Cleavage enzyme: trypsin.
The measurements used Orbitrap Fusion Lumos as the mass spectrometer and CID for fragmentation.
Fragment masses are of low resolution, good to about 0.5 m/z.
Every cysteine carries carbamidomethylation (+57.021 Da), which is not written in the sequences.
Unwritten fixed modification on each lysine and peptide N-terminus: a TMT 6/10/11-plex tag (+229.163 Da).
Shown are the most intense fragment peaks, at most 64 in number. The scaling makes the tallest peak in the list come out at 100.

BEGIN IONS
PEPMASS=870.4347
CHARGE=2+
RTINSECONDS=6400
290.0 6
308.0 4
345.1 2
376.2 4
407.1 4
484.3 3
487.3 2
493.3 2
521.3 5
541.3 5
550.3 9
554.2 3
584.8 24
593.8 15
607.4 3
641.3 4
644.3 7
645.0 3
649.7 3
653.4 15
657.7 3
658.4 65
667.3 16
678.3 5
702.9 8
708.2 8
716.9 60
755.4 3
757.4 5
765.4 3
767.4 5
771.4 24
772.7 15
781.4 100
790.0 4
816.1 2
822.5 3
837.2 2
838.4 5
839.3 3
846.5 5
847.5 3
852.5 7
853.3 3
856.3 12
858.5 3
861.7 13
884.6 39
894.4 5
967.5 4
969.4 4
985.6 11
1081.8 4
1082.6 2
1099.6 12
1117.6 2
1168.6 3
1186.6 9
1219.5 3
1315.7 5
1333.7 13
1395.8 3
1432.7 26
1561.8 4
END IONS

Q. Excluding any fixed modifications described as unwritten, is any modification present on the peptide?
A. No reportable modification.

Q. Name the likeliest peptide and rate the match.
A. YQHLITNSFVEC (0.99)

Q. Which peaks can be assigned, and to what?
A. 308.0 y2, 407.1 y3, 554.2 y4, 755.4 y6, 856.3 y7, 969.4 y8, 1219.5 y10, 521.3 b2, 658.4 b3, 771.4 b4, 884.6 b5, 985.6 b6, 1099.6 b7, 550.3 b7++, 1186.6 b8, 593.8 b8++, 1333.7 b9, 667.3 b9++, 1432.7 b10, 716.9 b10++, 1561.8 b11, 781.4 b11++, 290.0 y2-H2O, 838.4 y7-H2O, 967.5 b6-H2O, 1168.6 b8-H2O, 584.8 b8-H2O++, 1315.7 b9-H2O, 493.3 a2, 861.7 parent-H2O++

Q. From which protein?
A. E3 ubiquitin-protein ligase ARIH1 (ARIH1, Q9Y4X5), residues 258 to 269.

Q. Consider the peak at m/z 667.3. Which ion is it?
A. mz=667.3; ion=b9++; description=the first 9 residues (YQHLITNSF), charge 2+